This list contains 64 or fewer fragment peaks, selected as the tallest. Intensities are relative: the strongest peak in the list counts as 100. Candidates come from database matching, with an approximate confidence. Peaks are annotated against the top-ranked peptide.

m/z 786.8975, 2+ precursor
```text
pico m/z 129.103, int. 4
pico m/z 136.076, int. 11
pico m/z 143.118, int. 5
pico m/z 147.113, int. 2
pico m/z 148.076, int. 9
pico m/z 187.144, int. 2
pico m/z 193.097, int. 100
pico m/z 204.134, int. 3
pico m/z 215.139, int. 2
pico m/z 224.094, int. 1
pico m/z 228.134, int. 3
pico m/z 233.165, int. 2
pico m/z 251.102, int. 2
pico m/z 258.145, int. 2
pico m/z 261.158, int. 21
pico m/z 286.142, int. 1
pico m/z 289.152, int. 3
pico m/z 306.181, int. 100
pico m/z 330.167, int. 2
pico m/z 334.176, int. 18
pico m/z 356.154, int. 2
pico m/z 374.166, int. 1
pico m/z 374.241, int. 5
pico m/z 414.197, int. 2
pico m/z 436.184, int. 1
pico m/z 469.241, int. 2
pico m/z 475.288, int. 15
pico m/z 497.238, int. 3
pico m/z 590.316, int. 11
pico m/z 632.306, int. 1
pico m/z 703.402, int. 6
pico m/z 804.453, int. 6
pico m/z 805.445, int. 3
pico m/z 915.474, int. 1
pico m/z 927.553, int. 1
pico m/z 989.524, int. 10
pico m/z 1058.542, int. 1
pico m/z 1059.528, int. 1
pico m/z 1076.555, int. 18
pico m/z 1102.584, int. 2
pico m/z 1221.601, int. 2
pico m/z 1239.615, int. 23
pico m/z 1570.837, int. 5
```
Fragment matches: y1-H2O 129.103, immonium Y 136.076, y1 147.113, int TL-CO 187.144, a1 193.097, y2 204.134, int TL 215.139, int LGG 228.134, int YS 251.102, y3 261.158, a2 306.181, int TLD 330.167, b2 334.176, int SGQT 374.166, y4 374.241, int YSGQ 436.184, a3 469.241, y5 475.288, b3 497.238, y6 590.316, y7 703.402, y8 804.453, y9-NH3 915.474, y10 989.524, y11-H2O 1058.542, y11-NH3 1059.528, y11 1076.555, y12-H2O 1221.601, y12 1239.615
Possible sequences:
1. (cam)-YLYSGQTLDTLGGK, probability 0.65
Measured neutral mass: 1571.780 Da

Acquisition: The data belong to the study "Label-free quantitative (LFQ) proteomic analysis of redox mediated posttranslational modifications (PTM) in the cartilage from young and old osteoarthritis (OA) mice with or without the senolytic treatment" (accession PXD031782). The sample was sourced from Mus musculus. Sample details: strain: C57BL/6; material: knee joint cartilage; health: osteoarthritis (anterior cruciate ligament transection). The enzyme used for digestion was trypsin. The mass spectrometer used for acquisition was Q Exactive HF.